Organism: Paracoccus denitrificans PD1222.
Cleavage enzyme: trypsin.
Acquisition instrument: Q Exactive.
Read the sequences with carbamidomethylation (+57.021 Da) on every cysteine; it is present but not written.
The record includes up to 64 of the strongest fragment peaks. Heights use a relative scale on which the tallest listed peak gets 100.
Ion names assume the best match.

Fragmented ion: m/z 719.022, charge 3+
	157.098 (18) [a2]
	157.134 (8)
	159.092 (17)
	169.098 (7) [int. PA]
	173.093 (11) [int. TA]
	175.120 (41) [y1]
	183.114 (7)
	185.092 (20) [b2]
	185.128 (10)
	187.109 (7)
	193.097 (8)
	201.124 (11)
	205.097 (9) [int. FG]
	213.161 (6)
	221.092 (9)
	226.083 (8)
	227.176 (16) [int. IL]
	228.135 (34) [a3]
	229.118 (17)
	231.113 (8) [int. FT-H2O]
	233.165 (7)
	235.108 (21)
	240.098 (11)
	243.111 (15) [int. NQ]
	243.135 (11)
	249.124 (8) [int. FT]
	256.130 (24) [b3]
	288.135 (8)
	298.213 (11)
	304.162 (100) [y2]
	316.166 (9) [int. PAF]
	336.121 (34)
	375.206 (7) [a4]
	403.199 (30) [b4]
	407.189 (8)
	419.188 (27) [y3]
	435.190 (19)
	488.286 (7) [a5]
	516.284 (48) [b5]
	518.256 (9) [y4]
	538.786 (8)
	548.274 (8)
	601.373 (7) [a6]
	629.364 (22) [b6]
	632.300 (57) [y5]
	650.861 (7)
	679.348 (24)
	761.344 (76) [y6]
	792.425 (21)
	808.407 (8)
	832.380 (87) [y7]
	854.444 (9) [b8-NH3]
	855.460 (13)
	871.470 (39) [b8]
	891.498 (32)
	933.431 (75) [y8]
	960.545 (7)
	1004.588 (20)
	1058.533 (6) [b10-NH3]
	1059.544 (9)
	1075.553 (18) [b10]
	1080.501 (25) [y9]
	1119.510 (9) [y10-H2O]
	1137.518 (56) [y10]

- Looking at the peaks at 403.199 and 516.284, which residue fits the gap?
  Gap: 113.085 | Match: leucine or isoleucine (L/I) | Residue mass: 113.084

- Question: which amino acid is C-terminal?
  R, that is, arginine.

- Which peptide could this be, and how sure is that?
  SPAFILNQFGFTAENVDER
Certainty: almost certain, 99%
Other contenders: none

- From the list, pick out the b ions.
  b2, b3, b4, b5, b6, b8 and b10.